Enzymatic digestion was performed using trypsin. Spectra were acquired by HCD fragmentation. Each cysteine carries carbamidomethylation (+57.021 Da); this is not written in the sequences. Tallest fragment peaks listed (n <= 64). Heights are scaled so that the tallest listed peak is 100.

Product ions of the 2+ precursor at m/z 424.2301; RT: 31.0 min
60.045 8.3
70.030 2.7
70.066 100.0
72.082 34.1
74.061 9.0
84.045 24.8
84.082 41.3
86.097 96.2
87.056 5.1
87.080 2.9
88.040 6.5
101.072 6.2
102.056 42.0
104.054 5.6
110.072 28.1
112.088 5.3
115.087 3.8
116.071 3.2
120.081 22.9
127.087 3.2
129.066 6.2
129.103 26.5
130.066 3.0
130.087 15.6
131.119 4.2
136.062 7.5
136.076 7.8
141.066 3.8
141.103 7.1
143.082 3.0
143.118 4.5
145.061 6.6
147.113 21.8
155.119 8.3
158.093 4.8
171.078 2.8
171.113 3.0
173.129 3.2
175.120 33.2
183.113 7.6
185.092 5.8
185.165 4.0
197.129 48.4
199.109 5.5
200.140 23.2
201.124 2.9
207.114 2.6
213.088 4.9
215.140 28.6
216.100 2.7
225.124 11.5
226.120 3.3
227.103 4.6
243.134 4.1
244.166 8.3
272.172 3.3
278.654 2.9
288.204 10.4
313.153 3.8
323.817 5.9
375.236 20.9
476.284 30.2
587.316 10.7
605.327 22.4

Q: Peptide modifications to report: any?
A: The answer is no.

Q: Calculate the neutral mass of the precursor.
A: In daltons, 846.446, from (m/z − 1.00728) × 2.

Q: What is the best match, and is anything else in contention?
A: ELETSLR - 98%

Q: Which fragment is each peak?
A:
| m/z | ion |
|---|---|
| 60.045 | immonium S |
| 74.061 | immonium T |
| 84.045 | immonium E-18 |
| 86.097 | immonium L/I |
| 102.056 | a1 |
| 112.088 | immonium R-17 |
| 158.093 | y1-17 |
| 175.120 | y1 |
| 215.140 | a2 |
| 225.124 | b2-18 |
| 243.134 | b2 |
| 288.204 | y2 |
| 375.236 | y3 |
| 476.284 | y4 |
| 587.316 | y5-18 |
| 605.327 | y5 |

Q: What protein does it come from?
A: Formin-like protein 1 (FMNL1, O95466), residues 123 to 129.